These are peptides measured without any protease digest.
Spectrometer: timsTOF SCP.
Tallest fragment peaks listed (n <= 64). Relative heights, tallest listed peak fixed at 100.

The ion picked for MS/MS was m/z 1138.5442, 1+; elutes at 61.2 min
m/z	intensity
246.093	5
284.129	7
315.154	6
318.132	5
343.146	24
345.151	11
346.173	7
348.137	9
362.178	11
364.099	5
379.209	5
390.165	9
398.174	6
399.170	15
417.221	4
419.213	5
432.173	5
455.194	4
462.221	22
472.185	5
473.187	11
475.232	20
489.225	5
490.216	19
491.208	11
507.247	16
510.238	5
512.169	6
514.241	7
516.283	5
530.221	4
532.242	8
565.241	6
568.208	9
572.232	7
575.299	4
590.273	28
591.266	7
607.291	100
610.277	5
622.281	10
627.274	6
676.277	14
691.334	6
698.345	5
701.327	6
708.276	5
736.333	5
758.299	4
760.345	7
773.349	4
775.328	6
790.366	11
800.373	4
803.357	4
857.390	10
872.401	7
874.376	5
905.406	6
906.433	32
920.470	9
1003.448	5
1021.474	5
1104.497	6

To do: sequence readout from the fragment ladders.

Converting the precursor at m/z 1138.5442 (1+) to neutral mass gives 1137.537 Da.

Series: y; read from: C-terminus; start: water plus a proton (19.018):
y 379.209: +360.191 = an open gap
y 510.238: +131.029 = M
y 607.291: +97.053 = P
y 736.333: +129.042 = E
y 906.433: +170.100 = a gap that could be A + V, or G + L/I
Interval from the last y ion to the full peptide (MH+): 232.11 = an open gap

b fragments, read from the N-terminus, starting with one proton (1.007):
b 346.173: +345.166 = an open gap
b 532.242: +186.069 = a gap that could be W, or A + D, or E + G
b 760.345: +228.103 = a gap that could be D + L/I, or E + V, or M + P, or N + N
b 874.376: +114.031 = N
Beyond the last b ion, up to the whole peptide (MH+, less water): 246.16 = an open gap

The complement of y 906.433 lies 113.05 from b 346.173: L/I
The complement of y 736.333 lies 57.05 from b 346.173: G

These singly charged ions give only part of the sequence: <232.11>LGEPMN<246.16>. Leu and Ile weigh the same, so both are written L.

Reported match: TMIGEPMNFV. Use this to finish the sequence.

TM accounts for the 232.11 gap (calc. 232.088).
FV accounts for the 246.16 gap (calc. 246.137).
The peptide's calculated mass is 1137.520 Da.

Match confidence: 99%
Peak assignments:
284.129	internal GEP
343.146	internal PMN
346.173	b3
379.209	y3
472.185	internal EPMN
490.216	internal PMNF
510.238	y4
514.241	b5-H2O
532.242	b5
590.273	y5-NH3
591.266	y5-NH3 isotope
607.291	y5
736.333	y6
760.345	b7
775.328	y7-H2O
874.376	b8
906.433	y8
1003.448	b9-H2O
1021.474	b9